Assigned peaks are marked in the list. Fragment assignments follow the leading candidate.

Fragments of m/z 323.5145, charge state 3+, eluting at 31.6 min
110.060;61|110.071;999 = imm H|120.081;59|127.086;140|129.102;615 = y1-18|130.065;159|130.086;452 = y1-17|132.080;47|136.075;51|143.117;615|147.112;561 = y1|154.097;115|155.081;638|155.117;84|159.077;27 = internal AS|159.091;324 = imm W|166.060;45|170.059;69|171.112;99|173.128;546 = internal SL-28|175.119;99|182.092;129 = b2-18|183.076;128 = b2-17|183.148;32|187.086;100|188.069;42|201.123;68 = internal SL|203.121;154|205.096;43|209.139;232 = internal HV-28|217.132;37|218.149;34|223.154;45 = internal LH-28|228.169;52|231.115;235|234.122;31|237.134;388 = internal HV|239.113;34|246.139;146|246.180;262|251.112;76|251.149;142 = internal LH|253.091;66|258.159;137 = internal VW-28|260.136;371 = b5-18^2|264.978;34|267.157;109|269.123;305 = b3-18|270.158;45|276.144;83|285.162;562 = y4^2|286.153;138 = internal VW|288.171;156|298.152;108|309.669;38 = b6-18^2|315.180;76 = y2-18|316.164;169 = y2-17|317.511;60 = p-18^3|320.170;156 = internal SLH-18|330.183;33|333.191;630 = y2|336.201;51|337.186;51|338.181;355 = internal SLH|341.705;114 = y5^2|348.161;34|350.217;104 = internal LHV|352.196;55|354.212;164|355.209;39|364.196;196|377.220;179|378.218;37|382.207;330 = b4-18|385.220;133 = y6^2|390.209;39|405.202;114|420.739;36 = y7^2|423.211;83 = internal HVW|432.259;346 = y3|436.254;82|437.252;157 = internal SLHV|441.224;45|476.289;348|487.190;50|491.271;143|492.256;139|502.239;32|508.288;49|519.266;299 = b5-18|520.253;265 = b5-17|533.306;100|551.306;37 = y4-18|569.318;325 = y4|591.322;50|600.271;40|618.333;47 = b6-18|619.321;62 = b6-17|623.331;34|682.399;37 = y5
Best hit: QASLHVWK
Confidence: 0.99
Formula: C45H69N13O11; Theoretical neutral mass: 967.5240 Da; Intensity explained: 62%; Bonds covered: 7 of 7; Taxon: Homo sapiens; Precursor neutral mass: 967.522 Da

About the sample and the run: Origin (species): Homo sapiens. Protease used: trypsin. How were the ions fragmented? By HCD.